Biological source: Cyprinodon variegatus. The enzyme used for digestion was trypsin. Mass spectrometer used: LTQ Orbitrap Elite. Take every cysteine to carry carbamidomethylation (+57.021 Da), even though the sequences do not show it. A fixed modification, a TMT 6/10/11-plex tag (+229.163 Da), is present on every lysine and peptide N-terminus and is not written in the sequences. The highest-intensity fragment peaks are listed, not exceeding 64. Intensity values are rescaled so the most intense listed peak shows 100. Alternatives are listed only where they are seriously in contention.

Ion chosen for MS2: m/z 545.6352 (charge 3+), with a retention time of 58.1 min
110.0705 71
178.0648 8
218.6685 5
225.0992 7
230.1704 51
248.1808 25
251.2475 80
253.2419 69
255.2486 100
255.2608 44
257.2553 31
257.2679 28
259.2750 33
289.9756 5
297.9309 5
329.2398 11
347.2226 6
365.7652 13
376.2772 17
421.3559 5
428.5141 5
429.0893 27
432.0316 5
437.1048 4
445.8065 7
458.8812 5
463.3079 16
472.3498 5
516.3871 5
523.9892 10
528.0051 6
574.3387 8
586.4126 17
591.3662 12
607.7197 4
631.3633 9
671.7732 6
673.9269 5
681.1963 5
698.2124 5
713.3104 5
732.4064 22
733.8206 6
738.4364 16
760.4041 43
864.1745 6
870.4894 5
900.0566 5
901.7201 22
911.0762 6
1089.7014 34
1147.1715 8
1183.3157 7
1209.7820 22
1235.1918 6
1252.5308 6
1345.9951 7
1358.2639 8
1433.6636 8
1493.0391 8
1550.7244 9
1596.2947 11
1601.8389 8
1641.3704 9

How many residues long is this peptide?
Residue count: 11.

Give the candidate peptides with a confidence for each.
  VSGTGEHFQSK | 99%

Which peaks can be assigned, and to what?
immonium H 110.0705; intact tag 230.1704; b6+ 760.4041; a6+ 732.4064; y1+ 376.2772; y4+ 738.4364; y2+ 463.3079; y3+ 591.3662; b1+ 329.2398; b5+ 631.3633; b4+ 574.3387

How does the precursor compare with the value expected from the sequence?
From the calculated m/z, 545.6349, an error of +0.5 ppm follows.

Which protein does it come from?
NADH dehydrogenase [ubiquinone] 1 alpha subcomplex subunit 1 (A0A3Q2CFH0), residues 54 to 64.

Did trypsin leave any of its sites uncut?
Missed sites: 0.